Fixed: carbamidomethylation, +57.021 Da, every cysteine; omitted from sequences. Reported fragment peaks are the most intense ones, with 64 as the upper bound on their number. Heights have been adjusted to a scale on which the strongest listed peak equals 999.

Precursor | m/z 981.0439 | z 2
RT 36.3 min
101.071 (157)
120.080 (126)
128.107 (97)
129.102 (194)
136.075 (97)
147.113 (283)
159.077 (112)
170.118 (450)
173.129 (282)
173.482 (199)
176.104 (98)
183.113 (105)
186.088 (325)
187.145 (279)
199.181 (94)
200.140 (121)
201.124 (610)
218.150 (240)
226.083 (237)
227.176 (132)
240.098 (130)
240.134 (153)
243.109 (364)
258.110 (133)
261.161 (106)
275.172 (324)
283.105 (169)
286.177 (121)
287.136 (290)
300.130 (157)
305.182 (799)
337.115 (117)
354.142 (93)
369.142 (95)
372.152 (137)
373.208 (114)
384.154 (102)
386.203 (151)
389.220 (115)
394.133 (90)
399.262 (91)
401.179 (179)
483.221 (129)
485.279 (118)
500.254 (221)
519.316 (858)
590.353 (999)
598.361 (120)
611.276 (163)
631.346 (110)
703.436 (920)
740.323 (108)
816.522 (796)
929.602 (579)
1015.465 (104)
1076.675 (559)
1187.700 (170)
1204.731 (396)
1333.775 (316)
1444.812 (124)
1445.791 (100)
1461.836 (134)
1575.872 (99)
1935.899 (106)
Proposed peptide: VTGQNQEQFLLLAK(+86.04)SAK (90%)
Calculated mass: 1960.0629 Da; Mass error: +5.3 ppm; Share of listed intensity explained: 79%; Backbone bonds with an ion: 14 of 16; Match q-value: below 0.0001; Source protein: COP9 signalosome complex subunit 7a (Cops7a, Q9CZ04); Position in protein: 7-23; Species: Mus musculus; Precursor neutral mass: 1960.073 Da
Fragment annotation: 101.071: imm(Q), 120.080: imm(F), 129.102: y1-H2O, 147.113: y1, 159.077: int. TG, 173.129: a2, 183.113: b2-H2O, 186.088: int. GQ, 199.181: int. LL-CO, 200.140: y2-H2O, 201.124: b2, 218.150: y2, 227.176: int. LL, 240.098: int. QE-H2O, 240.134: b3-H2O, 243.109: int. QN, 258.110: int. QE, 261.161: int. FL, 286.177: int. AK(+86.04), 287.136: int. TGQ, 300.130: int. GQN, 305.182: y3, 354.142: int. NQE-H2O, 372.152: int. NQE, 373.208: int. AK(+86.04)S, 386.203: b4, 389.220: int. QFL, 399.262: int. LAK(+86.04), 401.179: int. TGQN, 483.221: b5-NH3, 519.316: y4, 590.353: y5, 611.276: b6-NH3, 703.436: y6, 740.323: b7-NH3, 816.522: y7, 929.602: y8, 1076.675: y9, 1187.700: y10-NH3, 1204.731: y10, 1333.775: y11, 1444.812: y12-NH3, 1461.836: y12, 1575.872: y13

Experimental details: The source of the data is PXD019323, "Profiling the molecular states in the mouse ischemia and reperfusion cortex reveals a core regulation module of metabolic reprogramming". The sample under study is from Mus musculus. Proteolysis was carried out with trypsin. The fragmentation method was HCD, and the measurements were made on Q Exactive Plus.